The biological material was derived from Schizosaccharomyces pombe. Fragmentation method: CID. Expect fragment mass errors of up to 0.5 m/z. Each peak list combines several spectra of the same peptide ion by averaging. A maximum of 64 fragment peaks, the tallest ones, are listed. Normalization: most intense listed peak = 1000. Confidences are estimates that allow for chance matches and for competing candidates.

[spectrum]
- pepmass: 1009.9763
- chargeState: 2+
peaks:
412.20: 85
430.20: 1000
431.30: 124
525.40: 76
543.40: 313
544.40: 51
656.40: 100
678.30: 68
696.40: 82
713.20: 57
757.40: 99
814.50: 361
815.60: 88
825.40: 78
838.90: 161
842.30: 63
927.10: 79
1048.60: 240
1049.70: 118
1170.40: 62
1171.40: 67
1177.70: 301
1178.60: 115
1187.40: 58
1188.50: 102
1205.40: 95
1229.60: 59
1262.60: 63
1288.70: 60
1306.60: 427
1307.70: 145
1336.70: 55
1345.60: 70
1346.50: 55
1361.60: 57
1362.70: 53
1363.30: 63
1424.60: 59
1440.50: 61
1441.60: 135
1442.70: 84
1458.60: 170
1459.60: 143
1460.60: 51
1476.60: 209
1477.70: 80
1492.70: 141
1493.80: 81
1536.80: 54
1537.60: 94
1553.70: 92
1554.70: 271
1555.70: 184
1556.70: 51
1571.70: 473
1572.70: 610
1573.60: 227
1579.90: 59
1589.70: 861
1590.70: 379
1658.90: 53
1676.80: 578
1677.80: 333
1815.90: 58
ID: NNNPSWEESFGTLLPEGK (very high, 99%)
Modified residues: none
Chemical formula: C89H131N23O31
Monoisotopic mass: 2017.9381 Da
Explained intensity: 81%
Bond coverage: 11 of 17
From protein: Uncharacterized protein PYUK71.03c (SPAPYUK71.03c, Q9UT00)
Matched peaks:
- 412.20: a4 or y4-H2O
- 430.20: y4
- 431.30: y4 13C
- 543.40: y5
- 544.40: y5 13C
- 656.40: y6
- 696.40: b6-NH3
- 713.20: b6
- 757.40: y7
- 814.50: y8
- 815.60: y8 13C
- 825.40: b7-NH3
- 838.90: y15 2+
- 842.30: b7
- 1048.60: y10
- 1049.70: y10 13C
- 1177.70: y11
- 1178.60: y11 13C
- 1187.40: b10-H2O
- 1188.50: b10-NH3
- 1205.40: b10
- 1262.60: b11
- 1288.70: y12-H2O
- 1306.60: y12
- 1307.70: y12 13C
- 1345.60: b12-H2O
- 1458.60: b13-H2O
- 1476.60: b13
- 1477.70: b13 13C
- 1492.70: y13
- 1493.80: y13 13C
- 1571.70: b14-H2O
- 1572.70: b14-NH3
- 1573.60: b14-NH3 13C
- 1589.70: b14
- 1590.70: b14 13C
- 1676.80: y15
- 1677.80: y15 13C
- 1815.90: b16